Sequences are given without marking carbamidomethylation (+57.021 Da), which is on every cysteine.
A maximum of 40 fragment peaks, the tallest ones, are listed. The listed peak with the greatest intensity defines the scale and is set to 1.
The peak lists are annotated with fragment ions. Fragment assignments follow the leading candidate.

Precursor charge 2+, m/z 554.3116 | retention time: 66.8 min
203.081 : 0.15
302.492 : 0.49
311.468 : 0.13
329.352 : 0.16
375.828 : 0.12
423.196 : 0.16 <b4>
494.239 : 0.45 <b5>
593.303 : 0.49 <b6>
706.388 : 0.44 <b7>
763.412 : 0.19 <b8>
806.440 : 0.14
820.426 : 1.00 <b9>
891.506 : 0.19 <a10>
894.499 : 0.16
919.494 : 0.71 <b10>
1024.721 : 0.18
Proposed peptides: {"AVDHAVIGGVVA": "99%"}
Elemental formula: C49H82N14O15 | Precursor error: +0.2 ppm | Explained intensity: 70% | Bonds covered: 7 of 11 | Protein match: Cell adhesion molecule 1 (CADM1, Q9BY67) | Location: 371-382 | Protein's organism: Homo sapiens | Peptide ends: one end was not made by the enzyme | Stretches of unproven order: A1-H4, V11-A12

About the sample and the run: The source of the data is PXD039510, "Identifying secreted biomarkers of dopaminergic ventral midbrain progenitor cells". Biological source: Homo sapiens. Experimental condition: method: label-free LC-MS/MS, Q Exactive HF-X. Proteins were cut into peptides with trypsin. Peptides were fragmented with HCD.